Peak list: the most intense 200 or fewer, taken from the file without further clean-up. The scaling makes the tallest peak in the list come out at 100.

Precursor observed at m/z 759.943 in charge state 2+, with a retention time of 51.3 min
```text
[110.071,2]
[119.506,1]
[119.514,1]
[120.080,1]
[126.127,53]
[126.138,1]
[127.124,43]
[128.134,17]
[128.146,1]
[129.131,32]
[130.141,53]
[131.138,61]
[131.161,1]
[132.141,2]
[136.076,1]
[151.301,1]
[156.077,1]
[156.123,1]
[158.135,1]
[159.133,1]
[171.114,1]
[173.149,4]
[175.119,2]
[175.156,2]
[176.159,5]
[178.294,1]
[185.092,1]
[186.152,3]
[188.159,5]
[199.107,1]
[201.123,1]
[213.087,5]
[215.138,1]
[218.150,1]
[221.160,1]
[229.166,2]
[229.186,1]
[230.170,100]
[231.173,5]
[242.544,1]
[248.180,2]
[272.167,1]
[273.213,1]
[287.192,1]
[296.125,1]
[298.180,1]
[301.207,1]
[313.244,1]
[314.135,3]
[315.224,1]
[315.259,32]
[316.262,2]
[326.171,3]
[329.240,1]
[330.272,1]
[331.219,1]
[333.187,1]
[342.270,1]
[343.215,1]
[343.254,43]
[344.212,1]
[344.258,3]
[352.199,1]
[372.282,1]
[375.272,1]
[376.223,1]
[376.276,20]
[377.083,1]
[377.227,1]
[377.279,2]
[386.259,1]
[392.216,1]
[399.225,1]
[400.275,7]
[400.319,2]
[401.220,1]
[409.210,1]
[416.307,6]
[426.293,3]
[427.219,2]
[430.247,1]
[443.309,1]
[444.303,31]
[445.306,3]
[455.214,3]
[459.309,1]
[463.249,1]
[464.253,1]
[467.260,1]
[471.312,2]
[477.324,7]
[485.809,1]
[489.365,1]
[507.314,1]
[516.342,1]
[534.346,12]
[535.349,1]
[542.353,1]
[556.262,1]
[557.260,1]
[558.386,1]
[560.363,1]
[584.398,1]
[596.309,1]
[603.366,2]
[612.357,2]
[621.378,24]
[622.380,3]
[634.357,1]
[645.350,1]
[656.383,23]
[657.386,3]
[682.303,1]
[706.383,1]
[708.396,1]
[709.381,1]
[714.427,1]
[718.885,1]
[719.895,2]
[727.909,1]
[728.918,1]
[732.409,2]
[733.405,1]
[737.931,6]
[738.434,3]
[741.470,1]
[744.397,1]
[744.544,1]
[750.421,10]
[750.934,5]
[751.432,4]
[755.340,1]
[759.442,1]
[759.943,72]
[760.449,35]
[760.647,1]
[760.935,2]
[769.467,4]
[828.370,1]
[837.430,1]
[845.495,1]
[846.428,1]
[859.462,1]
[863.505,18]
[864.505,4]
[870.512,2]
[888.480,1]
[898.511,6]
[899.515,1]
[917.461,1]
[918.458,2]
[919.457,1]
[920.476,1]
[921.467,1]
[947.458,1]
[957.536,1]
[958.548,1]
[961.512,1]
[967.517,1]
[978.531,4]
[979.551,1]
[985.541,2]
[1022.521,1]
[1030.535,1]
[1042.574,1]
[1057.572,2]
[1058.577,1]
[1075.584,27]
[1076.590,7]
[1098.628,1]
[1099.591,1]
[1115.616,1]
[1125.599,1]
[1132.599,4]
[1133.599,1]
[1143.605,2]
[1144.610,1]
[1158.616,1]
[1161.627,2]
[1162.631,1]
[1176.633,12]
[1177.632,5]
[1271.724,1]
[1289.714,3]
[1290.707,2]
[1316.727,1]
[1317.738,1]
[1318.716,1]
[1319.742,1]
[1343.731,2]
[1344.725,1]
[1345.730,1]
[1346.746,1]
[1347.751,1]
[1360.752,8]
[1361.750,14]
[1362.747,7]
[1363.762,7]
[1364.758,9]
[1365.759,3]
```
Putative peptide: (+229.16)-ITPDLESGTK(+229.16)
Confidence in the match: 0.99
Next best: none found
PTMs: a TMT 6/10/11-plex tag on the N-terminus and a TMT 6/10/11-plex tag on K10
Theoretical neutral mass: 1517.8707 Da
Intensity explained: 81%
Backbone bonds with an ion: 9 of 9
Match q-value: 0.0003
Measured neutral mass: 1517.871 Da
Termini: one end was not made by the enzyme
Residues whose order the peaks leave open: none
Ions assigned: 376.276 [y1 +K(+229.16)], 477.324 [y2 +T], 534.346 [y3 +G], 621.378 [y4 +S], 750.421 [y5 +E], 863.505 [y6 +L], 978.531 [y7 +D], 1075.584 [y8 +P], 1176.633 [y9 +T], 343.254 [b1 +(+229.16)-I], 444.303 [b2 +T], 656.383 [b4 +PD], 769.467 [b5 +L], 898.511 [b6 +E], 985.541 [b7 +S], 1143.605 [b9 +GT], 459.309 [y2-18], 603.366 [y4-18], 732.409 [y5-18], 845.495 [y6-18], 961.512 [y7-17], 1057.572 [y8-18], 1158.616 [y9-18], 426.293 [b2-18], 1125.599 [b9-18], 315.259 [a1], 416.307 [a2], 741.470 [a5], 870.512 [a6], 1115.616 [a9], 750.934 [parent-18(2+)], 759.943 [parent(2+)], 171.114 [internal TP-28], 185.092 [internal PD-28], 199.107 [internal TP], 213.087 [internal PD], 296.125 [internal TPD-18], 314.135 [internal TPD], 326.171 [internal PDL], 427.219 [internal TPDL], 455.214 [internal PDLE], 230.170 [cleaved tag], 126.127 [tag reporter], 127.124 [tag reporter], 128.134 [tag reporter], 129.131 [tag reporter], 130.141 [tag reporter], 131.138 [tag reporter], 132.141 [tag reporter iso1], 231.173 [cleaved tag iso1], 316.262 [a1 iso1], 344.258 [b1 iso1], 377.279 [y1 iso1], 445.306 [b2 iso1], 535.349 [y3 iso1], 622.380 [y4 iso1], 657.386 [b4 iso1], 751.432 [parent-18(2+) iso1], 760.449 [parent(2+) iso1], 864.505 [y6 iso1], 899.515 [b6 iso1], 1058.577 [y8-18 iso1], 1076.590 [y8 iso1], 1144.610 [b9 iso1], 1177.632 [y9 iso1]

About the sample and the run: The study's record names Homo sapiens and Mus musculus. The sample: method: TMT isobaric labelling, high pH reversed-phase fractionation, nanoLC-MS/MS DDA; fraction: fraction 11. Enzymatic digestion was performed using trypsin. Fragmentation = HCD.